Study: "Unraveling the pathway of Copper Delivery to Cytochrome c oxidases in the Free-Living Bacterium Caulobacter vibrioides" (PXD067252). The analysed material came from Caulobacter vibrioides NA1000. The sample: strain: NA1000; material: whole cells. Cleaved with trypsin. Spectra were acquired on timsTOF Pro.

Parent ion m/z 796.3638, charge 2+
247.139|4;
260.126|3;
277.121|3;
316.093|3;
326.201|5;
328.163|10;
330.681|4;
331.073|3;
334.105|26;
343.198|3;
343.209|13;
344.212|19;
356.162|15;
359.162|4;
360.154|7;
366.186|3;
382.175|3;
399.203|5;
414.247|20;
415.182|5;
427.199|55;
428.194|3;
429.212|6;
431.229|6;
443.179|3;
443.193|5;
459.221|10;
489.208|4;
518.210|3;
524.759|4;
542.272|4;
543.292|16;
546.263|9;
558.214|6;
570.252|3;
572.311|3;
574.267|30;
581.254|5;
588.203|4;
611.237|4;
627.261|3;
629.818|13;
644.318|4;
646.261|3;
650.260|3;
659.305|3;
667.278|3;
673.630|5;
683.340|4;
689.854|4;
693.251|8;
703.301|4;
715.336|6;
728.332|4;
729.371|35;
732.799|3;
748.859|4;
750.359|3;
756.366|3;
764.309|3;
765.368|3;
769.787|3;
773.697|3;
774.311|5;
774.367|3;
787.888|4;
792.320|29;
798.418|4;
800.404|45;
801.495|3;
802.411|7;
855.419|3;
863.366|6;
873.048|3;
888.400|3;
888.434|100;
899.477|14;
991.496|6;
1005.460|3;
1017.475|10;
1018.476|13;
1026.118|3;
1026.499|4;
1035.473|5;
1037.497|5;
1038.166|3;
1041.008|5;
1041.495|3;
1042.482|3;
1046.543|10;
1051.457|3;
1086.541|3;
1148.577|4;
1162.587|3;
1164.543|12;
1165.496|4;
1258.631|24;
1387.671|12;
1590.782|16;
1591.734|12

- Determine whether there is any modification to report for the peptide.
  Yes, list oxidation on M2.

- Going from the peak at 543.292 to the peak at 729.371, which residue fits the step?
  A residue mass of 186.079, that of tryptophan (W), matches the observed gap of 186.079.

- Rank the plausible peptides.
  {"GM[Oxidation]EPDFVAWEAPAR": 0.99}

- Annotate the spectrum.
  343.209 -> y3, 414.247 -> y4, 543.292 -> y5, 729.371 -> y6, 800.404 -> y7, 899.477 -> y8, 1046.543 -> y9, 1258.631 -> y11, 629.818 -> y11²⁺, 1387.671 -> y12, 334.105 -> b3, 693.251 -> b6, 792.320 -> b7, 863.366 -> b8, 316.093 -> b3-H2O, 728.332 -> b7-CH4SO, 774.311 -> b7-H2O, 1591.734 -> precursor, 360.154 -> internal PDF

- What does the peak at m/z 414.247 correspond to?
  m/z: 414.247 | Ion: y4 | Description: the last 4 residues (APAR), charge 1+